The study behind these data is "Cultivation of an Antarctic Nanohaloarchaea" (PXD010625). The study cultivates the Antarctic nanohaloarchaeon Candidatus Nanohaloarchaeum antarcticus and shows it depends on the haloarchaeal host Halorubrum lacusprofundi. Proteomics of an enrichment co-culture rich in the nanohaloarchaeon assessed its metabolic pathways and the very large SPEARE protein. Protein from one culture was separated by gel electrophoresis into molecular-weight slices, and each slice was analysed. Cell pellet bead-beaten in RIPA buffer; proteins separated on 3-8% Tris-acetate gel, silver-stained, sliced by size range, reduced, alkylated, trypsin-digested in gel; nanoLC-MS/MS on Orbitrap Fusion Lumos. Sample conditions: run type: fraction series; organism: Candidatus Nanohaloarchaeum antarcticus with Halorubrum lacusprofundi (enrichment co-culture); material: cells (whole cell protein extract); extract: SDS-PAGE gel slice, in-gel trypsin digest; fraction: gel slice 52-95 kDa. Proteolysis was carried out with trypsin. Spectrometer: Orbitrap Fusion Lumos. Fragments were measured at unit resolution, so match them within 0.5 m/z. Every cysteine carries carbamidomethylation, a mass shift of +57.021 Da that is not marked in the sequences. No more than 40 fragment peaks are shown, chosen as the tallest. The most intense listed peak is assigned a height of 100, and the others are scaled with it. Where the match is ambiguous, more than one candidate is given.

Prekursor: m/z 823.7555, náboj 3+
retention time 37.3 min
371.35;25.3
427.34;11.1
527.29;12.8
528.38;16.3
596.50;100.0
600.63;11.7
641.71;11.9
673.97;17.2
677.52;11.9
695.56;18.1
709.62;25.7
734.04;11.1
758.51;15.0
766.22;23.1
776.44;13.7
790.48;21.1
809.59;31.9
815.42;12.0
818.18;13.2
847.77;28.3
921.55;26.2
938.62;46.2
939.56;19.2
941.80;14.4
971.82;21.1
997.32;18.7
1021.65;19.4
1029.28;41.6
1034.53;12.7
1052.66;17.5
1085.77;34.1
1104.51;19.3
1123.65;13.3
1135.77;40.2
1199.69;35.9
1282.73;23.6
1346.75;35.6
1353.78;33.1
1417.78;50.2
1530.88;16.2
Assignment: TPTIDTFYIAFNM[Oxidation]ENVPKPVR
Estimated confidence: 0.99
Other possibilities: n/a
Elemental formula: C113H173N27O33S
Monoisotopic mass: 2468.2410 Da
Mass error: +1.5 ppm
Cleavages seen: 13 of 20
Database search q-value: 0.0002
Neutral mass: 2468.245 Da
Order not fixed by the main ion series: P2-I4, T6-F7, N12-M13, P17-K18, P19-R21
Fragment matches: 371.35: y3+ | 528.38: b5+ | 596.50: y5+ | 600.63: y10++ | 673.97: y11++ | 677.52: y6-H2O+ | 695.56: y6+ | 709.62: y12++ | 758.51: b7-H2O+ | 766.22: y13++ | 776.44: b7+ | 790.48: y20+++ | 809.59: y7+ | 818.18: precursor-H2O+++ | 847.77: y14++ | 938.62: y8+ | 971.82: y16++ | 1029.28: y17++ | 1034.53: b9-H2O+ | 1052.66: b9+ | 1085.77: y18++ or y9+ | 1123.65: b10+ | 1199.69: y10+ | 1346.75: y11+ | 1417.78: y12+ | 1530.88: y13+